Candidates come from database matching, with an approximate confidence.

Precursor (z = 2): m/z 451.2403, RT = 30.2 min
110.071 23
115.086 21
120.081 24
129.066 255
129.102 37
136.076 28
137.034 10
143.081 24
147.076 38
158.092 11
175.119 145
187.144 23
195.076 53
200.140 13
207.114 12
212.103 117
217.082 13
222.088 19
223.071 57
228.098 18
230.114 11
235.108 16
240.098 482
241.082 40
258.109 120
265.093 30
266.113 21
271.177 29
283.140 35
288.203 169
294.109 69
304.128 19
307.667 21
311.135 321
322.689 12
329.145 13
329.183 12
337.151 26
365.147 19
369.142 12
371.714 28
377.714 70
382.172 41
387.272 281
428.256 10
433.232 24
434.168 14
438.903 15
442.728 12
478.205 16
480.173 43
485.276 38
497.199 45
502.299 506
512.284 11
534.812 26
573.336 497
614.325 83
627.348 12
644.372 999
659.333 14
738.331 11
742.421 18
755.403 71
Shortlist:
1. EQAADVLR 99%
Mods: none; Error: -0.5 ppm; Backbone bonds with an ion: 6 of 7; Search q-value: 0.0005; Precursor neutral mass: 900.466 Da; Residues the ladder does not order: E1-Q2
Fragment annotation: 644.372 -> y6, 502.299 -> y4, 573.336 -> y5, 240.098 -> b2-H2O, 311.135 -> b3-H2O, 387.272 -> y3, 288.203 -> y2, 175.119 -> y1, 258.109 -> b2, 755.403 -> y7-NH3, 377.714 -> y7-H2O^2+, 497.199 -> b5-H2O, 382.172 -> b4-H2O, 241.082 -> b2-NH3, 485.276 -> y4-NH3, 271.177 -> y2-NH3, 143.081 -> internal AA, 115.086 -> internal AA-CO, 329.145 -> b3, 322.689 -> y6^2+, 442.728 -> precursor-NH3^2+, 627.348 -> y6-NH3, 158.092 -> y1-NH3, 230.114 -> a2

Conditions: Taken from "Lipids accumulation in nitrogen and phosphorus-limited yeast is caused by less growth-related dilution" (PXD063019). The study covers Yarrowia lipolytica and Rhodotorula toruloides. Proteins were digested with trypsin. Precursor fragmentation: HCD.